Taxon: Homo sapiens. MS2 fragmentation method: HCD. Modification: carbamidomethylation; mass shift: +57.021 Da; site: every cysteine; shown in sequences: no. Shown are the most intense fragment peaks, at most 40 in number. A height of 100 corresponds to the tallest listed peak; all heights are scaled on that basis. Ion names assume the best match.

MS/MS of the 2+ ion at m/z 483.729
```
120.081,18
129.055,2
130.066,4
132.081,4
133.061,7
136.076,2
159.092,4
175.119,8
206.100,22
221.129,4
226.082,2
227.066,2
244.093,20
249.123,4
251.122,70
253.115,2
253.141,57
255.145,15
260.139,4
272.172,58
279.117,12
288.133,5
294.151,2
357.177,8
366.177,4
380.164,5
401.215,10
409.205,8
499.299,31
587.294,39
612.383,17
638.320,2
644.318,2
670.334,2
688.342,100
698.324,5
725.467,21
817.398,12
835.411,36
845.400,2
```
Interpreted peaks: 688.342 [y5+] | 251.122 [a2+] | 272.172 [y2+] | 587.294 [y4+] | 835.411 [y6+] | 120.081 [imm. F] | 255.145 [y2-NH3+] | 817.398 [y6-H2O+] | 279.117 [b2+] | 401.215 [y3+] | 409.205 [y6-H2O++] | 175.119 [y1+] | 288.133 [int(TW)] | 380.164 [b3+] | 249.123 [int(FT)] | 260.139 [int(TW-CO)] | 159.092 [imm. W] | 221.129 [int(FT-CO)] | 670.334 [y5-H2O+] | 294.151 [y4++]
Peptide call: MFTWEPR (prob. 99%)
Mods: none | Formula: C45H63N11O11S | Theoretical neutral mass: 965.4429 Da | Bonds covered: 6 of 6 | Taxon: Homo sapiens | Observed mass: 965.443 Da